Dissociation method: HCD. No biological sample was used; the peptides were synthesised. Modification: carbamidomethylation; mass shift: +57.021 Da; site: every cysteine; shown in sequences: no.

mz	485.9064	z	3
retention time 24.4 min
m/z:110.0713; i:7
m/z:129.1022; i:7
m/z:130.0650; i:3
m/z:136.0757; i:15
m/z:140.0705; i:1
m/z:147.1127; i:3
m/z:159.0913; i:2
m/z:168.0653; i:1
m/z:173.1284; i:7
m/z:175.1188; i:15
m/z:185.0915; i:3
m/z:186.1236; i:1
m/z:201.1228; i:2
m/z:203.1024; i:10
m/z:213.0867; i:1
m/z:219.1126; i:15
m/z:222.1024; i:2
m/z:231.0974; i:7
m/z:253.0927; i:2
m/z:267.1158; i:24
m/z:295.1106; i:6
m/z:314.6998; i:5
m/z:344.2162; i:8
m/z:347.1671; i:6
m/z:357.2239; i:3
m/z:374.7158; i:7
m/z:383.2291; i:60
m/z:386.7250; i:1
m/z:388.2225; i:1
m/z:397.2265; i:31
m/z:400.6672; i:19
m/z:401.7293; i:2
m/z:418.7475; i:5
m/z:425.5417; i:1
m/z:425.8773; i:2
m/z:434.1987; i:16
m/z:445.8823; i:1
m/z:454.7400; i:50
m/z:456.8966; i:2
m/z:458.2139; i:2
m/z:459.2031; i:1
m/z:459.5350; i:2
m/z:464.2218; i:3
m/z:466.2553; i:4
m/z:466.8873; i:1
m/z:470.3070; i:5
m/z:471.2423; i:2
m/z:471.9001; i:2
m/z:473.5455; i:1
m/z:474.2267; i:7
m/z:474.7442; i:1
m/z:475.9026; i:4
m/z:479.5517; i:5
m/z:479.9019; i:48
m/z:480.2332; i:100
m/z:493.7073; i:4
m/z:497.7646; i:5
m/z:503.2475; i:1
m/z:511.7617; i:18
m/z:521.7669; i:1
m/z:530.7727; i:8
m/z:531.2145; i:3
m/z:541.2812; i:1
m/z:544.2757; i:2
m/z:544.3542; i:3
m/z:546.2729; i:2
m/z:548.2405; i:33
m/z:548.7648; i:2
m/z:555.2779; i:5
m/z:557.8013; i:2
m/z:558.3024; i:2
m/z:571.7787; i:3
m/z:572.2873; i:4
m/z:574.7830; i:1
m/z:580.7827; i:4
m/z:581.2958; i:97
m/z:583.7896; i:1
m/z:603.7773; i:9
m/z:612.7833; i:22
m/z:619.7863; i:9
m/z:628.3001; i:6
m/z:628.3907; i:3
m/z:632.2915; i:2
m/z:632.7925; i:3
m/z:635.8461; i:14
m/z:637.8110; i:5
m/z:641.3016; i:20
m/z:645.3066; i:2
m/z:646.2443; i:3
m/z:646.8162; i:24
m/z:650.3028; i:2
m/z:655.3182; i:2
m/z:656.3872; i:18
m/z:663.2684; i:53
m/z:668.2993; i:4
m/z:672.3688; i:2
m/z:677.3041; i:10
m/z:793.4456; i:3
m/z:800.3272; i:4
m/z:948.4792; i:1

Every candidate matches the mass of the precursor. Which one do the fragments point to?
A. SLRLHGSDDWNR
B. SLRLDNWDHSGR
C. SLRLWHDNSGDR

C fits best.

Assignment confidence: 99%
Fragment assignments: 480.2332 [parent-NH3+++], 663.2684 [y6], 454.7400 [b7++], 479.9019 [parent-H2O+++], 548.2405 [y5], 397.2265 [b6++], 641.3016 [b11++], 400.6672 [y7++], 656.3872 [b5], 511.7617 [b8++], 434.1987 [y4], 175.1188 [y1], 619.7863 [y10-NH3++], 173.1284 [a2], 110.0713 [H immonium], 628.3001 [y10++], 347.1671 [y3], 555.2779 [b9++], 470.3070 [b4], 800.3272 [y7], 493.7073 [y8++], 628.3907 [a5], 357.2239 [b3], 632.7925 [b11-NH3++], 531.2145 [y5-NH3], 793.4456 [b6], 646.2443 [y6-NH3], 253.0927 [int. HD], 201.1228 [b2], 456.8966 [y11+++], 159.0913 [W immonium], 632.2915 [b11-H2O++], 546.2729 [b9-H2O++], 503.2475 [b8-NH3++], 574.7830 [b10-H2O++], 388.2225 [b6-H2O++], 583.7896 [b10++]